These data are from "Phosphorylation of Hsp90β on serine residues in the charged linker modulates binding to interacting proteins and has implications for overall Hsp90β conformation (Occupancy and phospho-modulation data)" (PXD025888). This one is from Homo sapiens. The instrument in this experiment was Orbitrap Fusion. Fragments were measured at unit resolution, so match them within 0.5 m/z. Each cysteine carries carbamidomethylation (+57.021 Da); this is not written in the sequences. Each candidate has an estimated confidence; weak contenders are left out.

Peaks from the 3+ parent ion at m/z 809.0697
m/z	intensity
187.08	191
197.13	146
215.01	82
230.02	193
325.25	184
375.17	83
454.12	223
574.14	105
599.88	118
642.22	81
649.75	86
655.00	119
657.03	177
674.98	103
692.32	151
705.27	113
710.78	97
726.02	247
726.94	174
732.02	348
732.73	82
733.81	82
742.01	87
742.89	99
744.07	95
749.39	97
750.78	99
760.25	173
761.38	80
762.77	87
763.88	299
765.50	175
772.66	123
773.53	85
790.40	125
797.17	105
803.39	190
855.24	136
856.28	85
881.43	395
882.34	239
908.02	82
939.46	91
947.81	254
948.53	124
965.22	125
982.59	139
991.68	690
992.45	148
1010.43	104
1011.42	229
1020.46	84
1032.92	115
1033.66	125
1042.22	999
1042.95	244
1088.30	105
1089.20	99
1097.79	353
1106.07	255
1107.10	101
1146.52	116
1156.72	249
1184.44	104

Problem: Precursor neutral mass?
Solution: First m/z − 1.00728, then × 3: 2424.187 Da.

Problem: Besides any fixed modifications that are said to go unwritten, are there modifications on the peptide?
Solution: Yes. Modification(s): a heavy SILAC label on K13 and a heavy SILAC label on K23.

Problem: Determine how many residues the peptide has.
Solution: 23 residues long.

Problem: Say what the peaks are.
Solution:
| m/z | ion |
|---|---|
| 325.25 | y3 |
| 454.12 | y4 |
| 881.43 | y9 |
| 1010.43 | y10 |
| 1146.52 | y11 |
| 574.14 | y11++ |
| 642.22 | y12++ |
| 991.68 | y19++ |
| 1042.22 | y20++ |
| 1106.07 | y21++ |
| 1156.72 | y22++ |
| 215.01 | b2 |
| 197.13 | b2-H2O |
| 187.08 | a2 |
| 882.34 | y9 iso1 |

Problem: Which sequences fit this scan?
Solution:
#1 LTQTSGQSTHTHK(+8.01)EPASGDEGIK(+8.01) (99%)

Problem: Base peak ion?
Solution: You are looking at y20++ at m/z 1042.22, which corresponds to the last 20 residues (TSGQSTHTHKEPASGDEGIK), charge 2+.

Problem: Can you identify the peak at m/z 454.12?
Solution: The peak at m/z 454.12 is the ion y4, which here means the last 4 residues (EGIK), charge 1+.

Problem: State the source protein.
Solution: Proliferation marker protein Ki-67 (MKI67, P46013), residues 2622 to 2644.